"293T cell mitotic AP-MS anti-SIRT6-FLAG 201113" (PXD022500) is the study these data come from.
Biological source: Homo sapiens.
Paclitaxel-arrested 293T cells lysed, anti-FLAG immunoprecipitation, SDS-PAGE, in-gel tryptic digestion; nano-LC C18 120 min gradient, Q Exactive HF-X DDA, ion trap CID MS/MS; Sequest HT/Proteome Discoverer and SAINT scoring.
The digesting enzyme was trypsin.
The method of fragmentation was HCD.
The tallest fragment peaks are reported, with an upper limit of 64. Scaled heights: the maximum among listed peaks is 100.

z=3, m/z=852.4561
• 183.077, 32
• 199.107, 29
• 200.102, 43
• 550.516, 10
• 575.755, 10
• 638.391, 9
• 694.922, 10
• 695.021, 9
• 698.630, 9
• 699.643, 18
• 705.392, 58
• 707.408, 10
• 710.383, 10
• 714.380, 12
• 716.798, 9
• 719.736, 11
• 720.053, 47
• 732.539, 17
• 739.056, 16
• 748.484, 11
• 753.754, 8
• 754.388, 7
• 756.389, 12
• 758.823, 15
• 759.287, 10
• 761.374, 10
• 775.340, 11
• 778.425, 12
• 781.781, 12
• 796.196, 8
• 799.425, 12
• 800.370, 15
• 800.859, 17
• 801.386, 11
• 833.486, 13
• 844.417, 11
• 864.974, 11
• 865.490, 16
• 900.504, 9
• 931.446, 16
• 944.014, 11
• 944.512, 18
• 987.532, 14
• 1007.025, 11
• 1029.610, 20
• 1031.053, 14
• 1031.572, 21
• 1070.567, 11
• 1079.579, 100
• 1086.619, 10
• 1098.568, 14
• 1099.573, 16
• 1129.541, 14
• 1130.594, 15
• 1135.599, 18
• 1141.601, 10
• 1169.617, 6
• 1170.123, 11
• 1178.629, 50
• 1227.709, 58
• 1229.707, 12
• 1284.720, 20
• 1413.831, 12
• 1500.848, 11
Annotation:
| m/z | ion |
|---|---|
| 183.077 | b2-NH3+ |
| 199.107 | int. PT |
| 200.102 | b2+ |
| 705.392 | y6+ |
| 833.486 | y7+ |
| 900.504 | y16++ |
| 944.014 | y17++ |
| 944.512 | y17++ isotope |
| 987.532 | y18++ |
| 1029.610 | y9+ |
| 1031.053 | y19++ |
| 1070.567 | y20-H2O++ |
| 1079.579 | y20++ |
| 1169.617 | y22-H2O++ |
| 1170.123 | y22-NH3++ |
| 1178.629 | y22++ |
| 1227.709 | y11+ |
Sequence: AQPTPSSSATQSK(+57.02)PTPVKPNYALK
Assignment confidence: 35%
Competing matches: something else [65%]